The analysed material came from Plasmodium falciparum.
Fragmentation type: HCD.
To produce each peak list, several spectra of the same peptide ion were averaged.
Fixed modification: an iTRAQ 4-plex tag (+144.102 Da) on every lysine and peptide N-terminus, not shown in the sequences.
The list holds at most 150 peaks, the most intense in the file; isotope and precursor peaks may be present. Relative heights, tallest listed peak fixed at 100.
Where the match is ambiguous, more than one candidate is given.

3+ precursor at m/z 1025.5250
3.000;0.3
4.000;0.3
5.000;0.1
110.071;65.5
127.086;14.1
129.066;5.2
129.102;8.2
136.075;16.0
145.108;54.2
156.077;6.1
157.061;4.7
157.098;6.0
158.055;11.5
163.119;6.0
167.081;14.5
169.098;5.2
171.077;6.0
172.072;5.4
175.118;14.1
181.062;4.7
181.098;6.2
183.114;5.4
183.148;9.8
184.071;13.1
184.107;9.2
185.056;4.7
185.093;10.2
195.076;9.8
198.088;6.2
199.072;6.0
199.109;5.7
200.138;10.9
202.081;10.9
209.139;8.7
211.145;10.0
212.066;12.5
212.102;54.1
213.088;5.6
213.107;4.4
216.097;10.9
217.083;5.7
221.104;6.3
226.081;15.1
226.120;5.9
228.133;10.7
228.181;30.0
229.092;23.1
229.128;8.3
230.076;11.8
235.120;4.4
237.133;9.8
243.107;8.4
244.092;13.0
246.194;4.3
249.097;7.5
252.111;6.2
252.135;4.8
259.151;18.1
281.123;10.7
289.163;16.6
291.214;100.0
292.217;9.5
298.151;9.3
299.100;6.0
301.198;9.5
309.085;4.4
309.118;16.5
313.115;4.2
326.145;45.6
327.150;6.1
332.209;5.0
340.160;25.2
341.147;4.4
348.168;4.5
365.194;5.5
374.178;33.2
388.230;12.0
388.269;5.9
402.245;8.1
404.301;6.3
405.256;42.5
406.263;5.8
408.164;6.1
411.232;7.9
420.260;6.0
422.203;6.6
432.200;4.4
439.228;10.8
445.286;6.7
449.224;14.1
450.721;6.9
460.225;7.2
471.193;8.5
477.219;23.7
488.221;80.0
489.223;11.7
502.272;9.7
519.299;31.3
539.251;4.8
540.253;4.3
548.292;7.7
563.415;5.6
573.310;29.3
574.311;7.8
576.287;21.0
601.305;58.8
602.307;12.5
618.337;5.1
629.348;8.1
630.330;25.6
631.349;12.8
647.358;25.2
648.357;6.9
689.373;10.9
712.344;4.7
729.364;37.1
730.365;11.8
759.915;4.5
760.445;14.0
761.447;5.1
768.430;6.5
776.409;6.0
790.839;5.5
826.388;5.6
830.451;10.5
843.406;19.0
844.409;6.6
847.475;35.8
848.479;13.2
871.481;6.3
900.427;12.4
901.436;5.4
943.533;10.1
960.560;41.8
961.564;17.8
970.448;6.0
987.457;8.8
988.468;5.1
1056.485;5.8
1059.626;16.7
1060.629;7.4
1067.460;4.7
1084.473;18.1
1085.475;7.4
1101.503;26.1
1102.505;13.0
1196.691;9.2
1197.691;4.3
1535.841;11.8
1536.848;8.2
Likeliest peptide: NDNIQNGSNPNNIPNQHVLSIQNNK, high, 99%
PTMs: only the fixed ones | Calculated monoisotopic mass: 3073.5533 Da | Cleavages seen: 19 of 24 | Order taken from the database: P10-I13, P14-Q16
Peak annotations: y1 at 291.214; b3 at 488.221; H immonium at 110.071; b4 at 601.305; intact tag at 145.108; internal NP at 212.102; internal NPN at 326.145; y2 at 405.256; y7 at 960.560; b5 at 729.364; y6 at 847.475; b2 at 374.178; y3 at 519.299; a4 at 573.310; b9 at 1101.503; y4-NH3 at 630.330; y4 at 647.358; internal PNQ at 340.160; internal PNQH at 477.219; internal NN at 229.092; internal PNQHV at 576.287; b6 at 843.406; b1 at 259.151; b9-NH3 at 1084.473; y7 13C at 961.564; y8 at 1059.626; y5 at 760.445; y6 13C at 848.479; internal SN-H2O at 184.071; b9 13C at 1102.505; b4 13C at 602.307; b7 at 900.427; y2-NH3 at 388.230; b5 13C at 730.365; y12 at 1535.841; internal DN at 230.076; b3 13C at 489.223; internal PNQHVL at 689.373; internal SN at 202.081; internal NI-CO at 200.138; internal PNNI at 439.228; internal NI at 228.133; y6-NH3 at 830.451; y7-NH3 at 943.533; internal IP at 211.145; internal HV at 237.133; internal IP-CO at 183.148; y3-NH3 at 502.272; y1 13C at 292.217; internal NP-CO at 184.107; y9 at 1196.691; b8 at 987.457; internal HV-CO at 209.139; b3-NH3 at 471.193; internal QN at 243.107; y12 13C at 1536.848; y4-H2O at 629.348; a4 13C at 574.311; y8 13C at 1060.629; b9-NH3 13C at 1085.475; a3 at 460.225; y4 13C at 648.357; b6 13C at 844.409; y12 2+ at 768.430; internal NPN 13C at 327.150; y2 13C at 406.263; b6-NH3 at 826.388; internal QHV at 365.194; internal NG at 172.072; b7 13C at 901.436; b8 13C at 988.468; y5 13C at 761.447; b5-NH3 at 712.344; y12-NH3 2+ at 759.915; internal NP 13C at 213.107; y9 13C at 1197.691